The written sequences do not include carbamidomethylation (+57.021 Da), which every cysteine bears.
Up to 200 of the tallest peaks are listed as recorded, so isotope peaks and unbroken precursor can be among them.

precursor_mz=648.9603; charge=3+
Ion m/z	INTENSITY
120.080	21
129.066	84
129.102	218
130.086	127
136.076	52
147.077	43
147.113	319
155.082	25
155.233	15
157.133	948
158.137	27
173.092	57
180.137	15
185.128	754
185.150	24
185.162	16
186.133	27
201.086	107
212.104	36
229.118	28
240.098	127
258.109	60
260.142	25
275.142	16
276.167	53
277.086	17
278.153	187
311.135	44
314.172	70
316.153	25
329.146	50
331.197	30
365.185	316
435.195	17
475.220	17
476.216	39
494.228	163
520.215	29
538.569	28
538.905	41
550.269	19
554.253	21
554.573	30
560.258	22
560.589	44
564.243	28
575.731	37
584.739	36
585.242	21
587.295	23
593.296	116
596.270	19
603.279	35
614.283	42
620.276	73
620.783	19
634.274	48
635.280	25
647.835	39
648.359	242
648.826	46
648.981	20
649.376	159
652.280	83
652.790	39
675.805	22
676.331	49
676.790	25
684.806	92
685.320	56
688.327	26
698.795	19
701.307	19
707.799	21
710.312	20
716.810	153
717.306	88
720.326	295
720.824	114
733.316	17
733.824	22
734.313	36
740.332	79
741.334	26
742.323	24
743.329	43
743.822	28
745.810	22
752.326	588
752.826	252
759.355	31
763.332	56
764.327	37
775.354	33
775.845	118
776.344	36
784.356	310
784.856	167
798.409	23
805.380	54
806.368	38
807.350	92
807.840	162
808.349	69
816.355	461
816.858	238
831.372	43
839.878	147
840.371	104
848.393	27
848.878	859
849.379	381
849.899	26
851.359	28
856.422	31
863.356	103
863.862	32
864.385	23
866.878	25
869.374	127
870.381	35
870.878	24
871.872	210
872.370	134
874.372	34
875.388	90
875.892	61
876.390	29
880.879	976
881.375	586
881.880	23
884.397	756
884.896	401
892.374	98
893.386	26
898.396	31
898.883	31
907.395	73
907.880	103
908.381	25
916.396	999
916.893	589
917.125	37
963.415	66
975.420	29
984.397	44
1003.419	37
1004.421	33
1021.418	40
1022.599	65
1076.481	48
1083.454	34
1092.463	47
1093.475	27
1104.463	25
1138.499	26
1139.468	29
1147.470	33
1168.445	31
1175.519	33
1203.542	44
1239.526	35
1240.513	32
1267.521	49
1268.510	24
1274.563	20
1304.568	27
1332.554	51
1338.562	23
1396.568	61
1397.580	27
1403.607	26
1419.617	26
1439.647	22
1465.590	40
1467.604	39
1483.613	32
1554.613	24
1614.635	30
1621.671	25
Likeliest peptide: LAEQAERYDEM(+15.99)VESMK (prob. 99%)
Mods: oxidation on M11; Chemical formula: C80H129N21O31S2; Calculated monoisotopic mass: 1943.8605 Da; Mass error: -0.7 ppm; Matched intensity: 75%; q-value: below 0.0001; Neutral mass: 1943.859 Da; Stretches of unproven order: none
Assignments: 916.396 y15 2+, 880.879 y14 2+, 157.133 a2, 848.878 y14-CH4SO 2+, 884.397 y15-CH4SO 2+, 185.128 b2, 916.893 y15 2+ 13C, 752.326 y12 2+, 881.375 y14 2+ 13C, 816.355 y13 2+, 884.896 y15-CH4SO 2+ 13C, 849.379 y14-CH4SO 2+ 13C, 147.113 y1, 365.185 y3, 784.356 y13-CH4SO 2+, 720.326 y12-CH4SO 2+, 752.826 y12 2+ 13C, 816.858 y13 2+ 13C, 129.102 y1-H2O, 871.872 y14-H2O 2+, 278.153 y2, 784.856 y13-CH4SO 2+ 13C, 494.228 y4, 807.840 y13-NH3 2+, 716.810 y11 2+, 872.370 y14-H2O 2+ 13C, 240.098 int(EQ-H2O), 869.374 y7, 130.086 y1-NH3, 593.296 y5, 720.824 y12-CH4SO 2+ 13C, 201.086 int(AE), 907.880 y15-NH3 2+, 807.350 y13-H2O 2+, 684.806 y11-CH4SO 2+, 717.306 y11 2+ 13C, 652.280 y10 2+, 740.332 y6, 907.395 y15-H2O 2+, 314.172 b3, 258.109 int(EQ), 173.092 int(AE-CO), 805.380 y7-CH4SO, 136.076 imm Y, 329.146 int(AEQ), 676.331 y6-CH4SO, 311.135 int(AEQ-H2O), 984.397 y8, 476.216 y4-H2O, 603.279 b10 2+, 870.381 y7 13C, 1147.470 y9, 229.118 int(VE), 564.243 int(ERYD), 851.359 y7-H2O, 158.137 a2 13C, 186.133 b2 13C, 741.334 y6 13C, 676.790 b11 2+, 260.142 y2-H2O, 316.153 int(VES), 908.381 y15-NH3 2+ 13C, 881.880 y14 2+ 13C2, 798.409 b7, 1439.647 y12-CH4SO, 707.799 y11-H2O 2+, 435.195 y7 2+, 277.086 int(EM(+15.99))

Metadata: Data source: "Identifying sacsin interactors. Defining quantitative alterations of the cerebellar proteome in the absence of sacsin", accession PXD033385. The study's record names Homo sapiens and Mus musculus. Recorded for this sample: strain: C57BL/6; material: cerebellum; genotype: wild type; extract: whole tissue lysate (8 M urea); method: Orbitrap Exploris 480. Digestion: trypsin. Fragmented by HCD.